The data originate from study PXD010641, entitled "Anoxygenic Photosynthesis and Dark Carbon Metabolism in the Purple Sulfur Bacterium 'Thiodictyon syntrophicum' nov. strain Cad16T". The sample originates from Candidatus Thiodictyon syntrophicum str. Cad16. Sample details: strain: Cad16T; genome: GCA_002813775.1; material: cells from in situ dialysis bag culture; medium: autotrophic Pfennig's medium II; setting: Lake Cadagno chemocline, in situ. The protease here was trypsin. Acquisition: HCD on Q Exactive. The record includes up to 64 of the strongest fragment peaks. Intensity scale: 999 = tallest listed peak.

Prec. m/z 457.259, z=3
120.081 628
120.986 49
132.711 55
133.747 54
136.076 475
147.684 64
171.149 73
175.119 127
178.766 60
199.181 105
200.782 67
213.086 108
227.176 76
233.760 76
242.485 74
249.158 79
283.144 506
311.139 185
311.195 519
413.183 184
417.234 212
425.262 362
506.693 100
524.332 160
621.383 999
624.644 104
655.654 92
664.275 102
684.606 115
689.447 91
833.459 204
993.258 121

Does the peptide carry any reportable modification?
No modification to report.

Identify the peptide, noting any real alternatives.
FYLLPDPVIHR (confidence 0.99)

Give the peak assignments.
immonium F (120.08), immonium Y (136.08), y1 (175.12), LL-CO internal (199.18), PD internal (213.09), LL internal (227.18), a2 (283.14), b2 (311.14), y5 2+ (311.20), y7 2+ (417.23), y3 (425.26), y4 (524.33), y5 (621.38), y7 (833.46)

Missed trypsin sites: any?
There are none.

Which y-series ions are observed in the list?
y1, y3, y4, y5 and y7.

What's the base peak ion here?
m/z: 621.383 | Ion: y5 | Description: the last 5 residues (PVIHR), charge 1+

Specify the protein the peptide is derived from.
CrtY (crtY, G3G010), residues 344 to 354.